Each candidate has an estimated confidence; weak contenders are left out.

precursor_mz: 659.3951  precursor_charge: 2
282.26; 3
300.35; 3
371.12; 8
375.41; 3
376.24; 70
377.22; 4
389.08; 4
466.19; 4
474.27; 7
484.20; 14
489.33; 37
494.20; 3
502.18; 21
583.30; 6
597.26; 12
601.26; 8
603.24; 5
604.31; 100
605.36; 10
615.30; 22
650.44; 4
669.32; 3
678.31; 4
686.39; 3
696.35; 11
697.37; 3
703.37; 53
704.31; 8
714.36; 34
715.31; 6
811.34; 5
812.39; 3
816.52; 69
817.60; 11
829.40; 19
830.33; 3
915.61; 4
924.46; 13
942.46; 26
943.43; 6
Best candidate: ISDSVLVDIK[TMT6plex]
ID confidence: 99%
Other possibilities: none
Modifications: a TMT 6/10/11-plex tag on K10 | Calculated mass: 1316.7754 Da | Precursor error: +0.2 ppm | Organism: Homo sapiens | Residues the ladder does not order: I1-S4
Fragment matches: 376.24 -> y1 | 377.22 -> y1+i | 474.27 -> a5 | 484.20 -> b5-H2O | 489.33 -> y2 | 502.18 -> b5 | 597.26 -> b6-H2O | 604.31 -> y3 | 605.36 -> y3+i | 615.30 -> b6 | 650.44 -> precursor-H2O^2 | 696.35 -> b7-H2O | 703.37 -> y4 | 704.31 -> y4+i | 714.36 -> b7 | 715.31 -> b7+i | 811.34 -> b8-H2O | 816.52 -> y5 | 817.60 -> y5+i | 829.40 -> b8 | 830.33 -> b8+i | 915.61 -> y6 | 924.46 -> b9-H2O | 942.46 -> b9 | 943.43 -> b9+i

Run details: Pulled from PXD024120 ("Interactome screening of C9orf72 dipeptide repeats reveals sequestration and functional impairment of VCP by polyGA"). Organism: Homo sapiens. Experimental condition: strain: HEK293T; material: cells; extract: streptavidin pull-down of biotinylated proteins; mixed conditions: BioID2 alone, BioID2-polyGP, -polyGA, -polyPA, -polyGR, -polyPR, pools. Digestion of the proteins employed trypsin. The spectra come from Orbitrap Fusion Lumos, and fragmentation was by CID. Expect fragment mass errors of up to 0.5 m/z.